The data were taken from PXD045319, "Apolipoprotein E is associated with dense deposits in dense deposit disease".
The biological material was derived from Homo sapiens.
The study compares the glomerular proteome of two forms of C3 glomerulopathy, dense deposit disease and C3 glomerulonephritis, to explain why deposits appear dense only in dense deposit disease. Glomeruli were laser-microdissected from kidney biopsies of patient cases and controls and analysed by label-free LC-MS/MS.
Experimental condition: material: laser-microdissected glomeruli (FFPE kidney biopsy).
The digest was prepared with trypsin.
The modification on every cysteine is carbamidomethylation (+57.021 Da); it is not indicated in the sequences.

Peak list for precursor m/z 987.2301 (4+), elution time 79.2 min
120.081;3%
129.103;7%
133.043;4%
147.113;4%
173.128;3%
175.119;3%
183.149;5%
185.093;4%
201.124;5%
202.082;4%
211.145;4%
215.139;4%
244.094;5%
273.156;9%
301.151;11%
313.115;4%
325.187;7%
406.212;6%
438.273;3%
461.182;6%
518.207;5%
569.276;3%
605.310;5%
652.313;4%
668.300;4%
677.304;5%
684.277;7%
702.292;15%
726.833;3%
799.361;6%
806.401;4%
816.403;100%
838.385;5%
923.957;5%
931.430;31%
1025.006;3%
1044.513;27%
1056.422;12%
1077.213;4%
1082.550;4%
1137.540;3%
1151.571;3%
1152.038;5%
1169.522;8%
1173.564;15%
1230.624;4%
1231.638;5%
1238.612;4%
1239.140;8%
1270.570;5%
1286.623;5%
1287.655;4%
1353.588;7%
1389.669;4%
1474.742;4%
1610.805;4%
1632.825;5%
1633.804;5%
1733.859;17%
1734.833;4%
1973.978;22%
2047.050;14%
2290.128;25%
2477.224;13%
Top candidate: no confident match
Precursor neutral mass: 3944.891 Da